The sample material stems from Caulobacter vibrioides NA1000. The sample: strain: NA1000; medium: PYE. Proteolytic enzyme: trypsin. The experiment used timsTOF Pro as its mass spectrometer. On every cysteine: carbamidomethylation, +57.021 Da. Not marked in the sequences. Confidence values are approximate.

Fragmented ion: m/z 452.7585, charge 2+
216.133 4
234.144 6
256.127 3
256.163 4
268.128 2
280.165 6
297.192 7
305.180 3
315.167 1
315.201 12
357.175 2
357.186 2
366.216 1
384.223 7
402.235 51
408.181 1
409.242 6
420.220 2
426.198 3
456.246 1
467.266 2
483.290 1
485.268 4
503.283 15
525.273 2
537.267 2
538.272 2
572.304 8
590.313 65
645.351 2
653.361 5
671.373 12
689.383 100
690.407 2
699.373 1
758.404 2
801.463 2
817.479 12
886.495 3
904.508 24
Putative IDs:
  SKVSTPASK	99%
PTMs: none; Mass error: -0.1 ppm; Share of listed intensity explained: 89%; Species: Caulobacter vibrioides; Residues whose order the peaks leave open: none
Annotation: 234.144 is y2 | 305.180 is y3 | 590.313 is y6 | 689.383 is y7 | 817.479 is y8 | 409.242 is y8^2 | 216.133 is b2 | 315.201 is b3 | 402.235 is b4 | 503.283 is b5 | 671.373 is b7 | 758.404 is b8 | 572.304 is y6-H2O | 297.192 is b3-H2O | 384.223 is b4-H2O | 485.268 is b5-H2O | 653.361 is b7-H2O | 904.508 is parent | 256.127 is int PAS | 357.175 is int STPA